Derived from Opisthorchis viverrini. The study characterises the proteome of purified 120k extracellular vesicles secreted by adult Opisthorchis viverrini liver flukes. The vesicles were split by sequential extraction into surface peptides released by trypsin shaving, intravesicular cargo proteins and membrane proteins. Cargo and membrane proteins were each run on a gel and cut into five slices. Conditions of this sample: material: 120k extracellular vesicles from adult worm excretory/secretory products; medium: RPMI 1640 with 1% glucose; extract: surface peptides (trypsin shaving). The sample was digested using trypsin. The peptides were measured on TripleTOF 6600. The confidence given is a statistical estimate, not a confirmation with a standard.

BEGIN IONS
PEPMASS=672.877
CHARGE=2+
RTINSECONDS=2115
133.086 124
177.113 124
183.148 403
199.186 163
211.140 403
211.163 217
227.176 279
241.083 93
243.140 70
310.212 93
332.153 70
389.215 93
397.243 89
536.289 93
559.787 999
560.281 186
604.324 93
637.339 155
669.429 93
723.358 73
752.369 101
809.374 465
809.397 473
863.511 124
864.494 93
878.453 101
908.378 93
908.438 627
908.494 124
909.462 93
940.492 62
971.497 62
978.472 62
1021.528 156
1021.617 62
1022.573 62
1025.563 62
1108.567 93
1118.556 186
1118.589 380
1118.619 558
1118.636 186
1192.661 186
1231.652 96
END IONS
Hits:
1. LLPIVGDTFVDR [0.99]
Modified residues: none
Formula: C62H101N15O18
Backbone bonds with an ion: 9 of 11
Fragment annotation: {"y10^2": 559.787, "y8": 908.438, "y7": 809.374, "y10": 1118.589, "b2": 227.176, "y9": 1021.528, "y5": 637.339, "y6": 752.369, "y11": 1231.652, "PIV internal": 310.212, "y3": 389.215, "y4": 536.289}